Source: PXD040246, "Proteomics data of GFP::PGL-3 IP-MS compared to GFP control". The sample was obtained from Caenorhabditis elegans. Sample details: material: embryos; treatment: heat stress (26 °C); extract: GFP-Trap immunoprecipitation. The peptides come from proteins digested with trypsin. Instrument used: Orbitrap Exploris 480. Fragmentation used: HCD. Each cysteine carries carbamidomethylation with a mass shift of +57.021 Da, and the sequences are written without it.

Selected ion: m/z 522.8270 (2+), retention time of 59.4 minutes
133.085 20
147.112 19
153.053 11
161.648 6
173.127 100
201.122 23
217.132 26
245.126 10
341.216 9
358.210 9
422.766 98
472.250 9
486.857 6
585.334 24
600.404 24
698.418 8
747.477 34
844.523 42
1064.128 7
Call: SLPFINLIK, 98%
Mods: none; Chemical formula: C51H85N11O12; Calculated mass: 1043.6379 Da; Intensity explained: 90%; Bond coverage: 4 of 8; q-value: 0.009; Protein's organism: Caenorhabditis elegans; Neutral mass: 1043.639 Da; Order taken from the database: S1-L2, I5-I8
Annotated peaks: a2 at 173.127 | y7(2+) at 422.766 | y7 at 844.523 | y6 at 747.477 | internal PF-28 at 217.132 | internal PFINL at 585.334 | y5 at 600.404 | b2 at 201.122 | y1 at 147.112 | internal PF at 245.126 | internal PFIN at 472.250 | internal INL at 341.216 | internal LPF at 358.210 | internal PFINLI at 698.418